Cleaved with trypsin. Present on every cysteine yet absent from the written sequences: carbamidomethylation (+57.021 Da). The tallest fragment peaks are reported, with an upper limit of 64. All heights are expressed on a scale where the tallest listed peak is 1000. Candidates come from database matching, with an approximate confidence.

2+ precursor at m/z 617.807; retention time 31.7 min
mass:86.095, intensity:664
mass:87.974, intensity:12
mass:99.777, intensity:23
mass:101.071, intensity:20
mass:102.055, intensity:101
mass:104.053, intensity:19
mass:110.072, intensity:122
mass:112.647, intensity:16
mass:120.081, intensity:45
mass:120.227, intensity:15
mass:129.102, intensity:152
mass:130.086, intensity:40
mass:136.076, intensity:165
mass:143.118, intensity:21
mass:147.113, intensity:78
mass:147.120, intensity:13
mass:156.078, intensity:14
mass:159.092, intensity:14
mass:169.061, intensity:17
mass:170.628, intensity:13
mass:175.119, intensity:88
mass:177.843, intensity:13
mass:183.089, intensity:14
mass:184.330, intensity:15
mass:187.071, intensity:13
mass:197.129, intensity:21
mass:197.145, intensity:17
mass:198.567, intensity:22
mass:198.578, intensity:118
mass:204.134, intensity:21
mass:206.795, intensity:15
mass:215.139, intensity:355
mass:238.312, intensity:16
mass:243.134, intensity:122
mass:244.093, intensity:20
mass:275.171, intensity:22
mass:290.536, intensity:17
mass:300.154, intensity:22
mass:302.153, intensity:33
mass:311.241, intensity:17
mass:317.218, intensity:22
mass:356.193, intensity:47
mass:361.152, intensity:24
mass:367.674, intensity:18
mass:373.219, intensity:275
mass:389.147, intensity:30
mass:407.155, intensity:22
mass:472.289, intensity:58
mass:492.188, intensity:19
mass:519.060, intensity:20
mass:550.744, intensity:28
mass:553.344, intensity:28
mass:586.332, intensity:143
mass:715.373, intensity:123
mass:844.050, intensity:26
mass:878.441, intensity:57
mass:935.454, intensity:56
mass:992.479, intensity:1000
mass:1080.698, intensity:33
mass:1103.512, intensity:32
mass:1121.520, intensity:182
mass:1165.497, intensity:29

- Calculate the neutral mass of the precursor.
  1233.599 Da, where the mass equals 2 times (m/z − 1.00728).

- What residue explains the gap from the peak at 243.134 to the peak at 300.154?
  The difference is 57.020, which corresponds to glycine (G), residue mass 57.021.

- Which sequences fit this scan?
    LEGGYENVPTR	0.99

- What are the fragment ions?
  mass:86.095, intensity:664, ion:Imm-L/I
mass:87.974, intensity:12, ion:?
mass:99.777, intensity:23, ion:?
mass:101.071, intensity:20, ion:?
mass:102.055, intensity:101, ion:Imm-E
mass:104.053, intensity:19, ion:?
mass:110.072, intensity:122, ion:?
mass:112.647, intensity:16, ion:?
mass:120.081, intensity:45, ion:?
mass:120.227, intensity:15, ion:?
mass:129.102, intensity:152, ion:?
mass:130.086, intensity:40, ion:?
mass:136.076, intensity:165, ion:Imm-Y
mass:143.118, intensity:21, ion:?
mass:147.113, intensity:78, ion:?
mass:147.120, intensity:13, ion:?
mass:156.078, intensity:14, ion:?
mass:159.092, intensity:14, ion:?
mass:169.061, intensity:17, ion:internal EG-18
mass:170.628, intensity:13, ion:?
mass:175.119, intensity:88, ion:y1
mass:177.843, intensity:13, ion:?
mass:183.089, intensity:14, ion:?
mass:184.330, intensity:15, ion:?
mass:187.071, intensity:13, ion:internal EG
mass:197.129, intensity:21, ion:internal VP
mass:197.145, intensity:17, ion:?
mass:198.567, intensity:22, ion:?
mass:198.578, intensity:118, ion:?
mass:204.134, intensity:21, ion:?
mass:206.795, intensity:15, ion:?
mass:215.139, intensity:355, ion:a2
mass:238.312, intensity:16, ion:?
mass:243.134, intensity:122, ion:b2
mass:244.093, intensity:20, ion:internal EN
mass:275.171, intensity:22, ion:?
mass:290.536, intensity:17, ion:?
mass:300.154, intensity:22, ion:b3
mass:302.153, intensity:33, ion:?
mass:311.241, intensity:17, ion:?
mass:317.218, intensity:22, ion:?
mass:356.193, intensity:47, ion:y3-17
mass:361.152, intensity:24, ion:?
mass:367.674, intensity:18, ion:?
mass:373.219, intensity:275, ion:y3
mass:389.147, intensity:30, ion:internal YEN-18
mass:407.155, intensity:22, ion:internal YEN
mass:472.289, intensity:58, ion:y4
mass:492.188, intensity:19, ion:?
mass:519.060, intensity:20, ion:?
mass:550.744, intensity:28, ion:?
mass:553.344, intensity:28, ion:?
mass:586.332, intensity:143, ion:y5
mass:715.373, intensity:123, ion:y6
mass:844.050, intensity:26, ion:?
mass:878.441, intensity:57, ion:y7
mass:935.454, intensity:56, ion:y8
mass:992.479, intensity:1000, ion:y9
mass:1080.698, intensity:33, ion:?
mass:1103.512, intensity:32, ion:y10-18
mass:1121.520, intensity:182, ion:y10
mass:1165.497, intensity:29, ion:?

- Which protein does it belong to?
  Fe2OG dioxygenase domain-containing protein (A0A5K4FFP2), residues 583 to 593.

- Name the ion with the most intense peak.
  The peak at m/z 992.479 is the ion y9, which here means the last 9 residues (GGYENVPTR), charge 1+.

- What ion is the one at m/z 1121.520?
  The annotation at m/z 1121.520 is y10, which stands for the last 10 residues (EGGYENVPTR), charge 1+.